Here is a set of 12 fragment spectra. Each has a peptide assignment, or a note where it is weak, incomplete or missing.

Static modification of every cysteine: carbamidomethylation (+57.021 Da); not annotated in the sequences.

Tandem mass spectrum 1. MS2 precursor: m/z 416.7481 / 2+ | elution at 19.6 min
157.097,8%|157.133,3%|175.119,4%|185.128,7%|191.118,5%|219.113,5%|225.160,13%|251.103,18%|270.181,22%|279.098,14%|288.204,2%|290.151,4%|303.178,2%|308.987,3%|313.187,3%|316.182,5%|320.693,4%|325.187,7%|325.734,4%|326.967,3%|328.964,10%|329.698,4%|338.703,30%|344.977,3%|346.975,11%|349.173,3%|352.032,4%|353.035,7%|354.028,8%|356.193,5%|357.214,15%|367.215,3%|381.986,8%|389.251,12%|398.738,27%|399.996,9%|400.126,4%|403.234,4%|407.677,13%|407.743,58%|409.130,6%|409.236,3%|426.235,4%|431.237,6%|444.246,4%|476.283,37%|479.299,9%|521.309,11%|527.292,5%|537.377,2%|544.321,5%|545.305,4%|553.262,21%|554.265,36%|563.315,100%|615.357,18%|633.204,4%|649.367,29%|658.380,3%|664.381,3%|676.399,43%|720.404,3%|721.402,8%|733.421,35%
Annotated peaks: 563.315: y5; 407.743: parent-H2O++; 676.399: y6; 476.283: y4; 733.421: y7; 338.703: y6++; 270.181: b3; 357.214: b4; 389.251: y3; 157.097: b2; 329.698: y6-H2O++; 444.246: b5; 175.119: y1; 426.235: b5-H2O; 545.305: y5-H2O; 658.380: b7; 367.215: y7++; 288.204: y2
Candidates:
- VGLSSTLR - very strong
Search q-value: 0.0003 | Residues whose order the peaks leave open: none

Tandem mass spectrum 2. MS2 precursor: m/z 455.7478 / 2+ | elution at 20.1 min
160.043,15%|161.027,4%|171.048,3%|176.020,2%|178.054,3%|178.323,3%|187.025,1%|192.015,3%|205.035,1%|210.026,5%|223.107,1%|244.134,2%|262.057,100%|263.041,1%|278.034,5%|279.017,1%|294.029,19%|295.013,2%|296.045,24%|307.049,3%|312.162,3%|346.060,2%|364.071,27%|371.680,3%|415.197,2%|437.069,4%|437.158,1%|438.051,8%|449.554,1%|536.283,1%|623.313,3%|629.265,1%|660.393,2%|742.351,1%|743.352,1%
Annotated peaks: 660.393: y6; 223.107: a2
Candidates:
- SYLISEAK - weak

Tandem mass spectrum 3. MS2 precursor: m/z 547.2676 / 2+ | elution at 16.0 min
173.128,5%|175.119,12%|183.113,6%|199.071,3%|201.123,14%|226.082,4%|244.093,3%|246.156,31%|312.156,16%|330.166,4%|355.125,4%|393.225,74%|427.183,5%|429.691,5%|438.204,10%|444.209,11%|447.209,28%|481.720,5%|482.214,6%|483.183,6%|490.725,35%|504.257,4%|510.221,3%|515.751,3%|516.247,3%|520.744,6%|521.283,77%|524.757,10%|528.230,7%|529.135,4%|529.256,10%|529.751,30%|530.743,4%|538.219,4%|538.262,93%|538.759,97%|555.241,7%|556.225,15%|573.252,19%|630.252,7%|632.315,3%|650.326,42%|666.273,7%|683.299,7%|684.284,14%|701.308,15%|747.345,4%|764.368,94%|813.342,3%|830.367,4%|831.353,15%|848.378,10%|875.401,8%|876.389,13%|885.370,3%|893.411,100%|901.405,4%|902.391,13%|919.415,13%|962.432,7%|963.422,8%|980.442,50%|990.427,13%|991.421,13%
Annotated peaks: 893.411: y7; 538.759: parent-NH3++; 764.368: y6; 538.262: parent-H2O++; 521.283: y4; 393.225: y3; 980.442: y8; 650.326: y5; 490.725: y8++; 246.156: y2; 447.209: y7++; 573.252: b5; 312.156: b3-H2O; 701.308: b6; 556.225: b5-NH3; 831.353: b7-NH3; 201.123: b2; 684.284: b6-NH3; 919.415: b8; 876.389: y7-NH3; 902.391: b8-NH3; 175.119: y1; 444.209: b4; 848.378: b7; 438.204: y7-H2O++; 875.401: y7-H2O; 963.422: y8-NH3; 683.299: b6-H2O; 555.241: b5-H2O; 962.432: y8-H2O; 482.214: y8-NH3++; 183.113: b2-H2O; 173.128: a2; 427.183: b4-NH3; 481.720: y8-H2O++; 504.257: y4-NH3; 330.166: b3; 830.367: b7-H2O; 901.405: b8-H2O; 747.345: y6-NH3; 226.082: internal EN-H2O; 632.315: y5-H2O; 244.093: internal EN
Candidates:
- LSENEQFAR - very strong
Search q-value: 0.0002 | Species: Staphylococcus aureus | Residues whose order the peaks leave open: none

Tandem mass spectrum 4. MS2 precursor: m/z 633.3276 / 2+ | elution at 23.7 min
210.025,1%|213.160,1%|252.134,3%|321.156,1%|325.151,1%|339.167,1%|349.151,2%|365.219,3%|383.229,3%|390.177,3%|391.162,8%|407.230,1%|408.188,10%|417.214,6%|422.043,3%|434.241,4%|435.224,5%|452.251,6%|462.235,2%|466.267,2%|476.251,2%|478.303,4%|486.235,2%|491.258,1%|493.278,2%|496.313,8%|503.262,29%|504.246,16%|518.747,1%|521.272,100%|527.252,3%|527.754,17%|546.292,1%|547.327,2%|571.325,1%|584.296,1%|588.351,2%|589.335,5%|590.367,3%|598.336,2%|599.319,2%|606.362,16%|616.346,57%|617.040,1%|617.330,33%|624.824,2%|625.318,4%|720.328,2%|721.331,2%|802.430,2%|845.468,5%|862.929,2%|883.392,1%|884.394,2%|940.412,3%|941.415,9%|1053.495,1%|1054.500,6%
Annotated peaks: 940.412: y8; 527.252: y9++; 720.328: y6; 1053.495: y9; 213.160: b2; 883.392: y7; 491.258: y4
Candidates:
- VLLGYNDTTNR - moderate

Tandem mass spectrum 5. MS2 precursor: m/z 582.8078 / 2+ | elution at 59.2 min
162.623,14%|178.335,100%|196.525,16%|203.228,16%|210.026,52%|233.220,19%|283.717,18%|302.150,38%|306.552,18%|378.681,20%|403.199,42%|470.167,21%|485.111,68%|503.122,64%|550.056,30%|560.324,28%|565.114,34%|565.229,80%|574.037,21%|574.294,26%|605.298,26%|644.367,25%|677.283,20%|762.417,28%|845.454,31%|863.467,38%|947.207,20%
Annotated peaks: 403.199: y3; 302.150: y2; 863.467: b7; 845.454: b7-H2O; 560.324: b4; 762.417: b6; 605.298: y5; 574.294: parent-NH3++
Candidates:
- FIIWTTTPW - weak

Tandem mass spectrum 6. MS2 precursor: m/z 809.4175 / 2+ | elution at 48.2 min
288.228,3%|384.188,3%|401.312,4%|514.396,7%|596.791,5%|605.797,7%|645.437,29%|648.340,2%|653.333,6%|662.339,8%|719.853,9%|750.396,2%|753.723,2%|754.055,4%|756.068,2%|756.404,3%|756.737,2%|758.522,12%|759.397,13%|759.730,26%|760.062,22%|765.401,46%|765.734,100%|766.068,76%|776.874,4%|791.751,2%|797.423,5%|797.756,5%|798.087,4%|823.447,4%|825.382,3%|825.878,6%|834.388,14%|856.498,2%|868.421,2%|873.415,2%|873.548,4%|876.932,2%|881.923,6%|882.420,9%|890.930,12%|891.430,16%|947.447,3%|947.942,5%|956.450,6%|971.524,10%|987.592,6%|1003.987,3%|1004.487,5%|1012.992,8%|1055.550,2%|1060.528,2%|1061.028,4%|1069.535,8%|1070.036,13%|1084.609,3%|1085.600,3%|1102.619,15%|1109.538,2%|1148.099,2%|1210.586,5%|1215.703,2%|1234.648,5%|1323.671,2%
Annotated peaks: 759.397: b7; 1234.648: b11; 384.188: y4; 1055.550: y10
Candidates:
- LFNTSPVFSQIPGPN - very weak

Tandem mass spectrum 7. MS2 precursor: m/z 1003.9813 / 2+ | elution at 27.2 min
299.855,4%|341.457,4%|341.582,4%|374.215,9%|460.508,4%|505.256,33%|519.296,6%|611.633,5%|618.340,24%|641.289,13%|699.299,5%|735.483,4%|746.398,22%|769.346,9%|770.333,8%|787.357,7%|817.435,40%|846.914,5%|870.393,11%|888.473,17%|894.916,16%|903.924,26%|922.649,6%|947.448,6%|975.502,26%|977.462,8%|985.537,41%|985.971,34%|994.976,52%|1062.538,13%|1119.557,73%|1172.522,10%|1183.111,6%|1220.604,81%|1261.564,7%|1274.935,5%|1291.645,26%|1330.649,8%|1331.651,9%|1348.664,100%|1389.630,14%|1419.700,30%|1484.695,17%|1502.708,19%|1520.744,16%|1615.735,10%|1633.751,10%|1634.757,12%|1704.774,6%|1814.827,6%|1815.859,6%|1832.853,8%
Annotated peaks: 1348.664: y14; 1220.604: y12; 1119.557: y11; 994.976: parent-H2O++; 817.435: y7; 505.256: y4; 1419.700: y15; 975.502: y9; 903.924: y19++; 1291.645: y13; 618.340: y5; 746.398: y6; 1502.708: b17; 888.473: y8; 1484.695: b17-H2O; 894.916: y19-H2O++; 1520.744: y16; 1389.630: b16; 1062.538: y10; 641.289: b7-H2O; 1634.757: b18 13C; 870.393: b10-H2O; 1615.735: b18-H2O; 1633.751: b18; 1172.522: b14-H2O; 1331.651: y14-H2O 13C; 374.215: y3; 769.346: b9-H2O; 770.333: b9-NH3; 1832.853: b20; 1330.649: y14-H2O; 1261.564: b15; 787.357: b9; 1704.774: b19; 1814.827: b20-H2O; 947.448: y20++; 699.299: b8-NH3
Candidates:
- LSN[Deamidated]GNTAGATGSSAAQIMAQR - moderate
- LSNGN[Deamidated]TAGATGSSAAQIMAQR - very weak
Localization is not certain.

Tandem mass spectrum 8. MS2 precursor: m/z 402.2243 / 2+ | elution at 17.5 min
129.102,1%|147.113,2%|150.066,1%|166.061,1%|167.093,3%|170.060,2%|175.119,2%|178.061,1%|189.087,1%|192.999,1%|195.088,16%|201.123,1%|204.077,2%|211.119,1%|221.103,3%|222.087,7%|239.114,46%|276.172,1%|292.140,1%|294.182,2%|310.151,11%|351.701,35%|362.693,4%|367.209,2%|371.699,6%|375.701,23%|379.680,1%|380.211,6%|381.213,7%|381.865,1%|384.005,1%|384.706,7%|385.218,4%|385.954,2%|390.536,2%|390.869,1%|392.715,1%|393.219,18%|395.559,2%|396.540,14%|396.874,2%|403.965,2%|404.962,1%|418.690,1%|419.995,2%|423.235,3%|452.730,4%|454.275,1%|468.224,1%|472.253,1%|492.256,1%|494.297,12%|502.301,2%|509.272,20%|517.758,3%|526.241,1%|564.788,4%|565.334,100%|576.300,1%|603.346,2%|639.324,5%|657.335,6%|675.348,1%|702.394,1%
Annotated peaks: 565.334: y5; 239.114: b2; 351.701: y6++; 393.219: parent-H2O++; 494.297: y4; 310.151: b3; 381.213: y3; 657.335: b6; 639.324: b6-H2O; 423.235: b4; 221.103: b2-H2O; 294.182: y2; 147.113: y1; 292.140: b3-H2O; 129.102: y1-H2O; 276.172: y2-H2O; 211.119: a2; 702.394: y6; 492.256: b5-H2O; 201.123: internal IS
Candidates:
- THAISFK - very strong
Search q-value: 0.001 | Species: Staphylococcus aureus | Residues whose order the peaks leave open: none

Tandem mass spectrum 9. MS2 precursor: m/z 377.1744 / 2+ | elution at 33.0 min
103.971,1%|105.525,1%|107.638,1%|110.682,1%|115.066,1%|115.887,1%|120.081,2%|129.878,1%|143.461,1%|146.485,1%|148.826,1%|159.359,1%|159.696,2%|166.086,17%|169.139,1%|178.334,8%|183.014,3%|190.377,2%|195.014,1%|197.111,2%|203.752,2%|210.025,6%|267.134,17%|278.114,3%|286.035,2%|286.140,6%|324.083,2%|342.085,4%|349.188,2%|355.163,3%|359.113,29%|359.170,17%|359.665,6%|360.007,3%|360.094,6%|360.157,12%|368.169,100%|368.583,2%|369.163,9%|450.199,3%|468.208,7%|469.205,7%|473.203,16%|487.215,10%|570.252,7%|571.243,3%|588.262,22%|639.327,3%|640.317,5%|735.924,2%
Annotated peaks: 368.169: parent-H2O++; 588.262: b6; 267.134: y2; 166.086: y1; 487.215: b5; 469.205: b5-H2O; 468.208: y4; 570.252: b6-H2O; 286.140: b3; 355.163: b4-H2O; 450.199: y4-H2O; 120.081: immonium F
Candidates:
- DGISNTF - moderate

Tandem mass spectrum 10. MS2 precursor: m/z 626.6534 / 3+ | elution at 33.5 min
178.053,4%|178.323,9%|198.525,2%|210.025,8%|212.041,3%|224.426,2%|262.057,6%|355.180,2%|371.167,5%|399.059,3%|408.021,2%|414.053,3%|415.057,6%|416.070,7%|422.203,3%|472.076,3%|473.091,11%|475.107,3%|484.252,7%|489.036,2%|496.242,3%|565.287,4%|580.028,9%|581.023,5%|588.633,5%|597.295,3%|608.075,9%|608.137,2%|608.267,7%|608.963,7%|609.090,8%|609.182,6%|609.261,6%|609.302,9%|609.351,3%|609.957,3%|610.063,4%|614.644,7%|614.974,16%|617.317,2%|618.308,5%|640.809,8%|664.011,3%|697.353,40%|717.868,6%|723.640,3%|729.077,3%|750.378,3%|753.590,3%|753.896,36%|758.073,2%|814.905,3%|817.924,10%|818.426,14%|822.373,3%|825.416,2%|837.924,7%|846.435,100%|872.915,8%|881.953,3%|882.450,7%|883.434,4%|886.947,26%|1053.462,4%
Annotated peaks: 846.435: y15++; 697.353: y12++; 753.896: y13++; 818.426: y14++ 13C; 817.924: y14++; 640.809: y11++; 837.924: y15-NH3++; 882.450: y16++ 13C; 484.252: b5; 371.167: b4; 597.295: y10++; 881.953: y16++
Candidates:
- NAGQILSTMTVLDDKDR with an M+1 precursor - strong
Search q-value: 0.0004 | Residues whose order the peaks leave open: T8-R17

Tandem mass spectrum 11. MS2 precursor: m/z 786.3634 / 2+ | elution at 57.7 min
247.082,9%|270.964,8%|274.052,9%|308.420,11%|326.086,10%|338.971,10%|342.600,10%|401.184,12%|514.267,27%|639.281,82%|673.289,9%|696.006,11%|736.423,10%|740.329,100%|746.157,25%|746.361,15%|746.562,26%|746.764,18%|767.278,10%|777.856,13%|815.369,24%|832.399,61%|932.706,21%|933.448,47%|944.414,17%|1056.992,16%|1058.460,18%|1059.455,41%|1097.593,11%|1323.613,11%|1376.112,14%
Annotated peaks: 740.329: y6; 639.281: y5; 832.399: b7; 933.448: b8; 514.267: b4; 815.369: b7-NH3; 1058.460: y9; 944.414: y8; 777.856: parent-NH3++; 401.184: b3
Candidates:
- DVWINGFTPQYTM - strong
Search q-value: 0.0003 | Residues whose order the peaks leave open: D1-W3, G6-F7, P9-M13

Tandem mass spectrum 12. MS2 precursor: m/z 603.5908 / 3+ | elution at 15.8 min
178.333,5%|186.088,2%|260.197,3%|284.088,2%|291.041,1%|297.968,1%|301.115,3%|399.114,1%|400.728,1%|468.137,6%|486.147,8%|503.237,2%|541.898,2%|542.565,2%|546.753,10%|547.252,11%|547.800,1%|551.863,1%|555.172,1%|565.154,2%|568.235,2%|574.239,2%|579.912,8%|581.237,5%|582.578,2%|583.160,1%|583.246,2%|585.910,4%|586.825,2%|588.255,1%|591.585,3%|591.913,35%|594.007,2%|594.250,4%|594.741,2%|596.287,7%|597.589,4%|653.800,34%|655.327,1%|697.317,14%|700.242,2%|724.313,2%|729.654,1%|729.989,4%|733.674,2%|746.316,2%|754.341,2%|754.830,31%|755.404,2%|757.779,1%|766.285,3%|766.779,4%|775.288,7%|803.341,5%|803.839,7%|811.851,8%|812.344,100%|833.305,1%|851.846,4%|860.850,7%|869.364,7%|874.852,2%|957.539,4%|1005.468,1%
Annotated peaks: 812.344: y14++; 653.800: y11++; 754.830: y13++; 697.317: y12++; 547.252: y9++ 13C; 546.753: y9++; 579.912: y15+++; 486.147: b5-NH3; 803.839: y14-H2O++ 13C; 596.287: y10++; 775.288: b14++; 869.364: y15++; 860.850: y15-NH3++; 803.341: y14-H2O++; 766.779: b14-NH3++; 597.589: parent-H2O+++; 766.285: b14-H2O++; 260.197: y2; 301.115: b3; 186.088: b2; 541.898: y14+++; 284.088: b3-NH3; 746.316: y13-NH3++; 503.237: y8++; 700.242: b7-NH3; 399.114: b4-NH3; 1005.468: y8
Candidates:
- ANDN[Deamidated]SDVSTNDYHDIK - very strong
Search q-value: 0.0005 | Residues whose order the peaks leave open: T9-D14, I15-K16

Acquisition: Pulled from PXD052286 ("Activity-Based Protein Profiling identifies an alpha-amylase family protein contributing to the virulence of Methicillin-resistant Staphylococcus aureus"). Taxon: Staphylococcus aureus. Enzyme used for proteolysis: trypsin. The peptide ions were fragmented by CID; the mass spectrometer was LTQ Orbitrap.